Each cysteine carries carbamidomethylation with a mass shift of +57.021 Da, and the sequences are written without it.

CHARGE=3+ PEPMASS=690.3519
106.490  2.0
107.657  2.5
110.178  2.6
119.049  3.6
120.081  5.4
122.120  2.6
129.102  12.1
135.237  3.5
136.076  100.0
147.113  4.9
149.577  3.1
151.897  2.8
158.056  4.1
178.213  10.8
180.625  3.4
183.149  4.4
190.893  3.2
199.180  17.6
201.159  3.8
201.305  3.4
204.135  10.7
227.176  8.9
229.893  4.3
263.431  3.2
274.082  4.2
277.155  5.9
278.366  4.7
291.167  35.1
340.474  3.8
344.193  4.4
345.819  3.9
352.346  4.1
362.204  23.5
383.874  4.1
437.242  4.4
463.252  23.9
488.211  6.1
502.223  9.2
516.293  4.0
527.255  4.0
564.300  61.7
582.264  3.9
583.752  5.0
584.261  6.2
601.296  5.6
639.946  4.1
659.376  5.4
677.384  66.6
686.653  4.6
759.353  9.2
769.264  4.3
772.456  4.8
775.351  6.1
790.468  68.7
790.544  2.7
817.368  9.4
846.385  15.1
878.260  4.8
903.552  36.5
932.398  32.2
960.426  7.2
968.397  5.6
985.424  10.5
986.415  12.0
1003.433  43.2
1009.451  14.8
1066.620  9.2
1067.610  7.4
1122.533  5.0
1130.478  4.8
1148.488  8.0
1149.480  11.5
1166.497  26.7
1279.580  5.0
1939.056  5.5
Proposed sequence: (ac)-N(deam)SKDLTDDAYLLLTTASGK
Certainty: 90%
Modifications: acetylation on the N-terminus and deamidation on N1
Bond coverage: 14 of 18
Measured neutral mass: 2068.034 Da
Residues the ladder does not order: N1-D4, T6-D7
Labelled peaks: y1-H2O at 129.102; imm(Y) at 136.076; y1 at 147.113; internal LL-CO at 199.180; y2 at 204.135; internal LL at 227.176; internal YL at 277.155; y3 at 291.167; y4-H2O at 344.193; y4 at 362.204; y5 at 463.252; b4 at 488.211; b9^2 at 502.223; y6 at 564.300; b10^2 at 583.752; b5-NH3 at 584.261; b5 at 601.296; y7-H2O at 659.376; y7 at 677.384; y8-H2O at 772.456; y8 at 790.468; b7 at 817.368; y9 at 903.552; b8 at 932.398; b9-H2O at 985.424; b9-NH3 at 986.415; b9 at 1003.433; y10 at 1066.620; y10 13C at 1067.610; b10-H2O at 1148.488; b10-NH3 at 1149.480; b10 at 1166.497; b11 at 1279.580

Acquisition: This sample is of Borreliella burgdorferi origin. Sample conditions: run type: fraction series; strain: B31-5A4; extract: total proteome, high pH reversed-phase fractionation; fraction: fraction 3.